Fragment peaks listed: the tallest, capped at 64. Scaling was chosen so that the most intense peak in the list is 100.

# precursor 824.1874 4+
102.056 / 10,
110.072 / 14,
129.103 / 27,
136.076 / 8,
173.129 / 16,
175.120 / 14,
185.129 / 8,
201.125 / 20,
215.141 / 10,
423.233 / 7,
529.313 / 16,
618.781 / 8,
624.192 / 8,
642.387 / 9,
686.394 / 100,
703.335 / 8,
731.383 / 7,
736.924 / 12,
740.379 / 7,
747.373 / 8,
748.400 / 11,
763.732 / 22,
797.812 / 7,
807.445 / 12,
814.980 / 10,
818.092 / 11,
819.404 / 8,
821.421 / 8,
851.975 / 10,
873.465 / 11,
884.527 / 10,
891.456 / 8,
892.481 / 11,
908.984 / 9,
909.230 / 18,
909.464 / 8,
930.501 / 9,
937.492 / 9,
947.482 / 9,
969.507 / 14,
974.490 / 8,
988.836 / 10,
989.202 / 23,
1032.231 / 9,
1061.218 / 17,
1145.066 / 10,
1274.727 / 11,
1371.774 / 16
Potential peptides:
- ISEGSSSNIFAVKDGVMVTPPLDGHILPGVTR (very likely)
Elemental formula: C145H237N39O46S
Theoretical neutral mass: 3292.7126 Da
Intensity explained: 37%
Bond coverage: 7 of 31
Protein's organism: Acididesulfobacillus acetoxydans
Observed mass: 3292.720 Da
Fragment matches: [(102.056, "immonium E"), (110.072, "immonium H"), (173.129, "a2"), (175.120, "y1"), (201.125, "b2"), (529.313, "y5"), (686.394, "y13²⁺"), (736.924, "y14²⁺"), (851.975, "y16²⁺"), (1274.727, "y12"), (1371.774, "y13")]

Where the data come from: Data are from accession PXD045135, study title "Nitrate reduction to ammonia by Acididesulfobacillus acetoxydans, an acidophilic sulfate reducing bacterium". organism=Acididesulfobacillus acetoxydans. Sample details: strain: DSM 29876; material: cells; medium: anoxic basal medium with glycerol and yeast extract; time: mid-exponential phase; treatment: nitrate as electron acceptor (20 mM nitrate). Enzyme: trypsin. Setup: Orbitrap Exploris 480, HCD.